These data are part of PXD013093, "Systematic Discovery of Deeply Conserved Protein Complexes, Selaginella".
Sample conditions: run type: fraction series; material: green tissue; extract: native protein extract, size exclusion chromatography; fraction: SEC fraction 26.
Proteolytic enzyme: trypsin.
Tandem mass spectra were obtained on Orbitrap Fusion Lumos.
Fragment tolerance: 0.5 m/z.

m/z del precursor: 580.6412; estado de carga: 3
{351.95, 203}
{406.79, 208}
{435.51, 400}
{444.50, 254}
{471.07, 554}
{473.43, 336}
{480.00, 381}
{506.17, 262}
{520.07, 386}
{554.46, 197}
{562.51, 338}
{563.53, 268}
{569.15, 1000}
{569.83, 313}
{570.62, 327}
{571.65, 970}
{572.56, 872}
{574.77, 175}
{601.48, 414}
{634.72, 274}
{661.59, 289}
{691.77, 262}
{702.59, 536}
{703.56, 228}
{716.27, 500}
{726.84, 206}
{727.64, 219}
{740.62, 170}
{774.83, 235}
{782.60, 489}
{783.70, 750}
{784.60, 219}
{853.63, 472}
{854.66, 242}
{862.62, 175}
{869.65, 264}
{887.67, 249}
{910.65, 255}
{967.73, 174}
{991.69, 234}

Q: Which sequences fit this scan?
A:
1. YKVDYIAGGATQNAIR (confident)

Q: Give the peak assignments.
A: 351.95 y_6 2+; 444.50 y_9 2+; 473.43 y_4; 480.00 y_10 2+; 520.07 b_10 2+; 570.62 b_11 2+; 574.77 prec-H2O 3+; 601.48 y_5; 634.72 b_12 2+; 691.77 b_13 2+; 702.59 y_6; 703.56 y_6 M+1; 782.60 b_6; 783.70 b_15 2+; 853.63 b_7; 854.66 b_7 M+1; 869.65 y_9-H2O; 887.67 y_9; 910.65 b_8; 967.73 b_9

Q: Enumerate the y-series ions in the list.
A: y4, y5, y6, y9 and y10.